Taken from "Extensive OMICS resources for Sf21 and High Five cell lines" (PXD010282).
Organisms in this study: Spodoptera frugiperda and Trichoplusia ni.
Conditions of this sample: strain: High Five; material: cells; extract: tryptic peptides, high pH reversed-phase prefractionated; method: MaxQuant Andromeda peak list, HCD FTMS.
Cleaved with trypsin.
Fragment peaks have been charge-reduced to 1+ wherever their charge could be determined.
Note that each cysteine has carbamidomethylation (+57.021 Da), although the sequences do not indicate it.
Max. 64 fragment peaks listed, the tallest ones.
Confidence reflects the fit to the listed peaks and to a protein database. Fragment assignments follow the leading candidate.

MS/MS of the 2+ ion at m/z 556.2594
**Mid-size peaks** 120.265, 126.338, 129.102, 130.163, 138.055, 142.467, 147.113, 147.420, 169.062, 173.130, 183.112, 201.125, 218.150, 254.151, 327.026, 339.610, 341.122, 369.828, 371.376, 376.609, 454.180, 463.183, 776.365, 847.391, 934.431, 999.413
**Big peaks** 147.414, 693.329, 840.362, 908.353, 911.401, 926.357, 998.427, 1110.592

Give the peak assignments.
{"y1-H2O": 129.102, "y1": 147.113, "a2": 173.130, "b2-H2O": 183.112, "b2": 201.125, "b3-H2O": 254.151, "y6": 693.329, "y7-CH4SO": 776.365, "y7": 840.362, "y8": 911.401, "y9-CH4SO": 934.431, "y9": 998.427}

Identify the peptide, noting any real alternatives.
LSAM[Oxidation]SEQAMK
Est. probability: 95%